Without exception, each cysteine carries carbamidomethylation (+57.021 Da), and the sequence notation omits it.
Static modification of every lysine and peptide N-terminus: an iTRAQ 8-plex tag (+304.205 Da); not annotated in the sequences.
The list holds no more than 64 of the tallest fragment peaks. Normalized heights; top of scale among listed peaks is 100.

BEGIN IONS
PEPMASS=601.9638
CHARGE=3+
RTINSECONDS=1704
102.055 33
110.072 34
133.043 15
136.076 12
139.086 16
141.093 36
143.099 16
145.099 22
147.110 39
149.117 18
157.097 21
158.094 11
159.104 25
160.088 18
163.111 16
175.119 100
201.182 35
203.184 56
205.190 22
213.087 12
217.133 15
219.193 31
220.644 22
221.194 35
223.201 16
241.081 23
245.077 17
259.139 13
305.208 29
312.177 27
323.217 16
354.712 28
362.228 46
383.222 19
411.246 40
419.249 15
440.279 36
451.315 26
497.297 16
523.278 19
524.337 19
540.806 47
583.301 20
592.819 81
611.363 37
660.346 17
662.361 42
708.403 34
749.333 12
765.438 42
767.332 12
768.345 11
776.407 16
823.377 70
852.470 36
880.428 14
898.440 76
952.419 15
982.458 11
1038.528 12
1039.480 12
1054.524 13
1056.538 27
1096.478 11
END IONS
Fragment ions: y1+ +R = 175.12, y2+ +H = 312.18, y3+ +V = 411.25, y5+ +SI = 611.36, y6++ +P = 354.71, y7+ +G = 765.44, y7++ = 383.22, y8+ +S = 852.47, b4+ = 823.38, b5+ +E = 952.42, b7+ +SG = 1096.48, y1-NH3+ = 158.09, immonium E = 102.06, immonium H = 110.07, immonium Y = 136.08
Possible identities:
#1 Q(-nh3)EYDESGPSIVHR, 0.70
Observed mass: 1802.870 Da

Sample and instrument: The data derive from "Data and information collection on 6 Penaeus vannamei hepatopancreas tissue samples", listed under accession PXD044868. This sample is of Penaeus vannamei origin. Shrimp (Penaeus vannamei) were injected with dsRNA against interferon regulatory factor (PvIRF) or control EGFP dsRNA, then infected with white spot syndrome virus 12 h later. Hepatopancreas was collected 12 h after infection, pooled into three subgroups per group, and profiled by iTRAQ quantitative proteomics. Recorded for this sample: material: hepatopancreas; treatment: white spot syndrome virus infection; time: 12 h post infection. Cleaved with trypsin. The instrument in this experiment was Q Exactive HF.